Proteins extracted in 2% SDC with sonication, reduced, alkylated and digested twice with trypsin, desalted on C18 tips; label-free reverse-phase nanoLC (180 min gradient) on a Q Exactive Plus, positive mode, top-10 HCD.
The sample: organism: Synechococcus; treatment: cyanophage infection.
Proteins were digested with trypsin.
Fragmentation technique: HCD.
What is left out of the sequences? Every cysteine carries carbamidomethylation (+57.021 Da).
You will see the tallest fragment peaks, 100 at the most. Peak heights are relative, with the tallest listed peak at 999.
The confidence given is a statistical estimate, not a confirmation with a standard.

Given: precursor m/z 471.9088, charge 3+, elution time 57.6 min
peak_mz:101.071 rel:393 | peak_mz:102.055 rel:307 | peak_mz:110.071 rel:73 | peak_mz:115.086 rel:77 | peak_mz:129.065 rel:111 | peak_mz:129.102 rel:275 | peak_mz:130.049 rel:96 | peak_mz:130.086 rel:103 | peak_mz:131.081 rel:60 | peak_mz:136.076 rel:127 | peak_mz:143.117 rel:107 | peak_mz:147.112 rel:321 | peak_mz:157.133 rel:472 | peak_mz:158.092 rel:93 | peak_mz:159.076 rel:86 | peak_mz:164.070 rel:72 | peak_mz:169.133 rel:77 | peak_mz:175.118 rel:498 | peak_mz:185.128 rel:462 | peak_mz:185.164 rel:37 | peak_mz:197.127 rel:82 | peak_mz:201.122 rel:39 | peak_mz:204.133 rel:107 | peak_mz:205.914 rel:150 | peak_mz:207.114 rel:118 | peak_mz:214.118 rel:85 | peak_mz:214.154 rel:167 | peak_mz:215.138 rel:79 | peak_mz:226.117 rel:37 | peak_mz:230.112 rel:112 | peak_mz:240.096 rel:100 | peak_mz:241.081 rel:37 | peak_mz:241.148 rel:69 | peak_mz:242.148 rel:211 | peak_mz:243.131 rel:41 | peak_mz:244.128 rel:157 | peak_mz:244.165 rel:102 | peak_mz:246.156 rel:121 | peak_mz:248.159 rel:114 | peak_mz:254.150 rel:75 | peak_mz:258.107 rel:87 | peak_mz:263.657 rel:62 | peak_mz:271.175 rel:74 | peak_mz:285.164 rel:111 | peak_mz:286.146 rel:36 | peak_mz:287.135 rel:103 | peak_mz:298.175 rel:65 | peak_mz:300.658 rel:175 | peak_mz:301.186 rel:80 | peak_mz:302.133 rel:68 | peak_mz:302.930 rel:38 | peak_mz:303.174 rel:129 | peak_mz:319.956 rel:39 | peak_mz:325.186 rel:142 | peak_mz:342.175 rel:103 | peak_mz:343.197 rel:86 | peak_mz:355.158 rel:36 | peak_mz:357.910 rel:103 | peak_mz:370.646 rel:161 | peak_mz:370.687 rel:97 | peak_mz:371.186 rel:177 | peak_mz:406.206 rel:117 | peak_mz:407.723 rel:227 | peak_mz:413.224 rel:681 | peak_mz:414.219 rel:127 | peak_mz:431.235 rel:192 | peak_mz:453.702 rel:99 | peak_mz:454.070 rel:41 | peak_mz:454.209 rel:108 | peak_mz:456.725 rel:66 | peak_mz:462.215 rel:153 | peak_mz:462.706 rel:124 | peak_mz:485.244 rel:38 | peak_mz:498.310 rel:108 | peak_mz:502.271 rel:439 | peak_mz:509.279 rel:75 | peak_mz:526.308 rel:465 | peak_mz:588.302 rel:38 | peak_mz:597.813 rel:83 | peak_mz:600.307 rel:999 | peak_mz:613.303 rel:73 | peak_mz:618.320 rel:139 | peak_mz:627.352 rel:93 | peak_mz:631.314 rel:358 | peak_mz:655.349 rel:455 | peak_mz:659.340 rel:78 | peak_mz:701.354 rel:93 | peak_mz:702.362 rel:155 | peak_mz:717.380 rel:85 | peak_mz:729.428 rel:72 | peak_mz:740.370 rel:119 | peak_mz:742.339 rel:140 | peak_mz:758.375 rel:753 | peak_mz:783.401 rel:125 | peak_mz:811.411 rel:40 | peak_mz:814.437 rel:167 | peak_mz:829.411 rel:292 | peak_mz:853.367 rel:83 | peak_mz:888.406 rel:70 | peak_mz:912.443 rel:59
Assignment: RQQLEQEAQQR 0.99
Modified residues: none; Chemical formula: C56H96N22O21; Theoretical neutral mass: 1412.7120 Da; Error: -5.3 ppm; Matched intensity: 35%; Residues the ladder does not order: R1-Q2
Peaks accounted for:
ion	m/z
b3	413.224
y1	175.118
b4	526.308
b5	655.349
y4	502.271
immonium Q	101.071
y5	631.314
immonium E	102.055
y3	431.235
y6-H2O²⁺	371.186
y6-NH3	742.339
y2	303.174
b6	783.401
b3²⁺	207.114
b2	285.164
a4	498.310
a5	627.352
y1-NH3	158.092
b4-NH3	509.279
y5-H2O	613.303
y7	888.406
b7²⁺	456.725
b4²⁺	263.657
b7	912.443
y4-NH3²⁺	243.131
y4-NH3	485.244
y2-NH3	286.146